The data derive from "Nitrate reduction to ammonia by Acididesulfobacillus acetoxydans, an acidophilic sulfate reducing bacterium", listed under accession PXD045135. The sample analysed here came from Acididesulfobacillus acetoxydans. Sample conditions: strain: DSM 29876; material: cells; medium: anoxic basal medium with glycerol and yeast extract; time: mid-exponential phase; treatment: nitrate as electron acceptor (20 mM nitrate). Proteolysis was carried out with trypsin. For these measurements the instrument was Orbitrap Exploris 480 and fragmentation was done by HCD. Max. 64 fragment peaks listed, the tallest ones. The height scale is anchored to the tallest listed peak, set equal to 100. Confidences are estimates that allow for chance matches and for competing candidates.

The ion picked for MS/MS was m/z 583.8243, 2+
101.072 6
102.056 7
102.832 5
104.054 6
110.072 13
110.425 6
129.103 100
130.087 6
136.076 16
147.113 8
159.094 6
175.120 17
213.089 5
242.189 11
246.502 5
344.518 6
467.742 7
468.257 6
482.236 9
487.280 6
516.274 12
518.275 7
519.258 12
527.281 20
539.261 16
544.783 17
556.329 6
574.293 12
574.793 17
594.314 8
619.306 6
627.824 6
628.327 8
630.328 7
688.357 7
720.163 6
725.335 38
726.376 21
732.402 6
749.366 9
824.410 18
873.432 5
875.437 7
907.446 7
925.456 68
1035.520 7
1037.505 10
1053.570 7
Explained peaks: y(1) +R 175.12 | y(4) +SGY 482.24 | y(5) +G 539.26 | y(6) +W 725.34 | y(7) +V 824.41 | y(8) +T 925.46 | y(9)++ +K 527.28 | b(2) +IK 242.19 | y(8)-H2O 907.45 | y(9)-H2O++ 518.28 | imm Y 136.08 | imm W 159.09
Proposed sequence: IKTVWGSGYR
Estimated confidence: firm, 99%
Modifications: none; Monoisotopic mass: 1165.6244 Da; Mass error: +8.3 ppm; Matched intensity: 37%; Backbone bonds with an ion: 7 of 9; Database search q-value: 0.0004; Protein: Stage 0 sporulation protein A homolog (DEACI_2843, A0A8S0X633)